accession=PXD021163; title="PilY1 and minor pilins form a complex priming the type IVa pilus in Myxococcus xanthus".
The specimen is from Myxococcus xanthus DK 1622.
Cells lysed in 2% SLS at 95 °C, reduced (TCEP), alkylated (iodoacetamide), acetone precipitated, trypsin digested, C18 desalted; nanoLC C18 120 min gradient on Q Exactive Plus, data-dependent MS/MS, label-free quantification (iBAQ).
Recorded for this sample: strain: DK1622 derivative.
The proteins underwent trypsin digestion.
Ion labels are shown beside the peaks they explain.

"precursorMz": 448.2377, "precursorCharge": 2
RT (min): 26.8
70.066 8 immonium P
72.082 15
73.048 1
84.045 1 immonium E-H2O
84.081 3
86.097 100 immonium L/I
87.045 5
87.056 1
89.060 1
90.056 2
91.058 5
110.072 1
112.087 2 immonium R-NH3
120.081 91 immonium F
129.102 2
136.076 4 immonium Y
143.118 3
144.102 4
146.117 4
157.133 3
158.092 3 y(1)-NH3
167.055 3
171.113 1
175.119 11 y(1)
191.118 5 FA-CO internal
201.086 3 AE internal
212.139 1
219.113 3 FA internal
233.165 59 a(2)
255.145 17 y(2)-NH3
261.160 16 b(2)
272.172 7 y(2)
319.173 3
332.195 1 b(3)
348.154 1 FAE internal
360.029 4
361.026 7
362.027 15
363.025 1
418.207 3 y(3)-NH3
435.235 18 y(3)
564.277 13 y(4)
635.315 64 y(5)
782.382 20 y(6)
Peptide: LFAEYPR
P(correct): 0.99
PTMs: none | Calculated mass: 894.4600 Da | Explained intensity: 84% | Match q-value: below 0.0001 | From protein: Tetratricopeptide repeat protein (MXAN_4870, Q1D2U5) | Species: Myxococcus xanthus | Observed mass: 894.461 Da | Residues the ladder does not order: none